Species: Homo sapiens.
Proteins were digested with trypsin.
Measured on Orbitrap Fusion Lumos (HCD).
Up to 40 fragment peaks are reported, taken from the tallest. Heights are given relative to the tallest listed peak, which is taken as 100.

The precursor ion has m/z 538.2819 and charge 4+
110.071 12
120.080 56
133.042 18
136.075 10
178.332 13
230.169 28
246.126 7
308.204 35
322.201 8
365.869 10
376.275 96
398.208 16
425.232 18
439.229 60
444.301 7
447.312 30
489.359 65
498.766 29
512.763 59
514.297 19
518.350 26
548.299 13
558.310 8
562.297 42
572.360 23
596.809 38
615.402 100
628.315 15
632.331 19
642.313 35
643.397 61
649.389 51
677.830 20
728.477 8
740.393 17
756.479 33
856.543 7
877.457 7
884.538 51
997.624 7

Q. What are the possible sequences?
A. [TMT6plex]-FHPEHFVC[Carbamidomethyl]AFC[Carbamidomethyl]LK[TMT6plex] - almost certain, 99%

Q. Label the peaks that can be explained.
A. 110.07 (H immonium), 120.08 (F immonium), 133.04 (C(cam) immonium), 230.17 (cleaved tag), 376.28 (y1+), 439.23 (b5++), 489.36 (y2+), 512.76 (b6++), 514.30 (b2+), 562.30 (b7++), 642.31 (b8++), 649.39 (y3+), 677.83 (b9++), 740.39 (b4+), 877.46 (b5+)

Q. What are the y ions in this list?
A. y1, y2 and y3.

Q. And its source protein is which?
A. Paxillin (PXN, P49023), residues 554 to 566.

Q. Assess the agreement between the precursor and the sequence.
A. The mass error is -1.0 ppm, as the calculated m/z is 538.2825.